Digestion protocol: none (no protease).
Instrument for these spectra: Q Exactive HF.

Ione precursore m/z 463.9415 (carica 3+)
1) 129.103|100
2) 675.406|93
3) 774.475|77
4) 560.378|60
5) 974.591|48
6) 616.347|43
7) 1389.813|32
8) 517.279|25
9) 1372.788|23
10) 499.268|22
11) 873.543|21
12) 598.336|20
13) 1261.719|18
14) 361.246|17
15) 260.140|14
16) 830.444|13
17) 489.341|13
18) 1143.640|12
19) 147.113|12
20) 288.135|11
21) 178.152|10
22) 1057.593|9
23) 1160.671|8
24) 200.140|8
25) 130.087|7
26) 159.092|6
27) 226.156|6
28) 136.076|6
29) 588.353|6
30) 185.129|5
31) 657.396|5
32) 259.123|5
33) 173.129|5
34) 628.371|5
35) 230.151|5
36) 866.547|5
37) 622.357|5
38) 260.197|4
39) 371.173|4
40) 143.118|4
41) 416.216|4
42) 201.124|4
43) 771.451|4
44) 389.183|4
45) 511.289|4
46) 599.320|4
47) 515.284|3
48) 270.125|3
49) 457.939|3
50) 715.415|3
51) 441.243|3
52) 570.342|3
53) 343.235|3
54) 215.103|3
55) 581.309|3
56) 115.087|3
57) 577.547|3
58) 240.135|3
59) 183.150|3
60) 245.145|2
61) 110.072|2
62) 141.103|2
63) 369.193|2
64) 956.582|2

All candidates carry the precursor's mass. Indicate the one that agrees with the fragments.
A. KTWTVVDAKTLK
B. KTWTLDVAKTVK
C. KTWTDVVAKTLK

Best fit: A

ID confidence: 0.99
Ion assignments: {"y1-H2O": 129.10, "y1-NH3": 130.09, "y1": 147.11, "Imm-W": 159.09, "internal-TV-CO": 173.13, "internal-AK": 200.14, "internal-TV": 201.12, "internal-VD": 215.10, "b2": 230.15, "internal-TW-CO": 260.14, "y2": 260.20, "internal-TW-H2O": 270.13, "internal-TW": 288.14, "y3-H2O": 343.24, "y3": 361.25, "internal-TWT-H2O": 371.17, "internal-TWT": 389.18, "internal-DAKT": 416.22, "p-H2O^3": 457.94, "y4": 489.34, "b4-H2O": 499.27, "b4": 517.28, "y5": 560.38, "a5": 588.35, "b5-H2O": 598.34, "b5-NH3": 599.32, "b5": 616.35, "b11^2": 622.36, "y6-H2O": 657.40, "y6": 675.41, "b6": 715.42, "y7": 774.48, "b7": 830.44, "y8": 873.54, "y9-H2O": 956.58, "y9": 974.59, "y10-NH3": 1143.64, "y10": 1160.67, "y11": 1261.72, "p": 1389.81}